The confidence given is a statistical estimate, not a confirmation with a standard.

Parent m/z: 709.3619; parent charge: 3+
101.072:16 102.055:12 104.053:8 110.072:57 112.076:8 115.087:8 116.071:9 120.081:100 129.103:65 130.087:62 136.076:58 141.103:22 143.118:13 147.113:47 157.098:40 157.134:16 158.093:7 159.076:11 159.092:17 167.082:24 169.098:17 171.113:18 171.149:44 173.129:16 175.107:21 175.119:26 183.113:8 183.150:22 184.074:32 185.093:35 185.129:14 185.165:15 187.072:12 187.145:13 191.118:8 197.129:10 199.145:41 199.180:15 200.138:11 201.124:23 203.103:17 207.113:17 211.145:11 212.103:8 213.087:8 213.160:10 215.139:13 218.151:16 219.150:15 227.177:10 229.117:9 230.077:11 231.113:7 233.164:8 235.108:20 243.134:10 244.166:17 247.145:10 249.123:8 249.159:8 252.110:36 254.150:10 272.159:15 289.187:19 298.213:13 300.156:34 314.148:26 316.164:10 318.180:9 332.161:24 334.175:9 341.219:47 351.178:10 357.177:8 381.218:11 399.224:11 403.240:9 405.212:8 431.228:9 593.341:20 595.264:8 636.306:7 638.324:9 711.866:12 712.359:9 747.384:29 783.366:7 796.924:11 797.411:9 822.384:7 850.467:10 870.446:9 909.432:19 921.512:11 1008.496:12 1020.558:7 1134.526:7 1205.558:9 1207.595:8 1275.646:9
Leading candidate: TTPSFVAFTDTERLVGDAAK
Reliability: 0.99
Modifications: none
Monoisotopic mass: 2125.0691 Da
Precursor error: -2.5 ppm
Cleavages seen: 10 of 19
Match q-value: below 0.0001
Source protein: Heat shock 70 kDa protein (hsps-1, Q01233)
Organism: Neurospora crassa
Order taken from the database: T9-D17
Interpreted peaks: immonium E = 102.06 | immonium F = 120.08 | y1-H2O = 129.10 | y1-NH3 = 130.09 | y1 = 147.11 | a2 = 175.11 | b2-H2O = 185.09 | y2-H2O = 200.14 | y2-NH3 = 201.12 | b2 = 203.10 | y2 = 218.15 | a3 = 272.16 | y3 = 289.19 | b3 = 300.16 | int. PSF-H2O = 314.15 | int. SFV-H2O = 316.16 | int. FVA = 318.18 | int. PSF = 332.16 | int. SFV = 334.18 | int. SFVA = 405.21 | int. PSFV = 431.23 | y13²⁺ = 711.87 | y14²⁺ = 747.38 | y15²⁺ = 796.92 | y16²⁺ = 870.45 | y12 = 1275.65

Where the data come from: The sample was sourced from Neurospora crassa. Conditions of this sample: strain: FGSC 2489; genotype: wild type; medium: Vogel's salts, pre-grown on 2% sucrose; treatment: D-galacturonic acid + L-rhamnose; dose: 1 mM each; time: 2 minute. Proteins were cut into peptides with trypsin. MS used: Q Exactive.